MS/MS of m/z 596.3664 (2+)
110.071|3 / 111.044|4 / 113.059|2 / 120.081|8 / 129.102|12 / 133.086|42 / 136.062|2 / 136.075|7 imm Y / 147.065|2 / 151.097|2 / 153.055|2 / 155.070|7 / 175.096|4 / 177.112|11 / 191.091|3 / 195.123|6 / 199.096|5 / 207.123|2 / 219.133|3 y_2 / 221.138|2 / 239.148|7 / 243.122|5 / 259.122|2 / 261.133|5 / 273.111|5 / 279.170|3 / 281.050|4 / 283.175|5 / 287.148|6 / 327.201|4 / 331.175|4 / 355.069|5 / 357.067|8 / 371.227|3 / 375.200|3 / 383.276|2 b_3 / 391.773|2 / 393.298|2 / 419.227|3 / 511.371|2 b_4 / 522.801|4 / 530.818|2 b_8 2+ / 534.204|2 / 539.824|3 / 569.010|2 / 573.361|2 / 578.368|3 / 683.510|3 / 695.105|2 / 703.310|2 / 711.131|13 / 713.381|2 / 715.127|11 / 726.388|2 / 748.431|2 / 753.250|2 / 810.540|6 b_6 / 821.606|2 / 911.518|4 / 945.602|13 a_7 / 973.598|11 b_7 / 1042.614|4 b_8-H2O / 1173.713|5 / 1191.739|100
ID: RIIKWLYSI, 0.90
Elemental formula: C59H94N14O12
Bond coverage: 5 of 8
Observed mass: 1190.718 Da
Stretches of unproven order: R1-I3, W5-L6

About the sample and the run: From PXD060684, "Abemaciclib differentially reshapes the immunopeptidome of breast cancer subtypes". The sample was prepared from Homo sapiens. The sample: strain: CAMA-1; material: cell line; health: breast adenocarcinoma (HR+); treatment: abemaciclib. Proteolytic digestion was not part of the sample preparation. Source instrument: LTQ FT.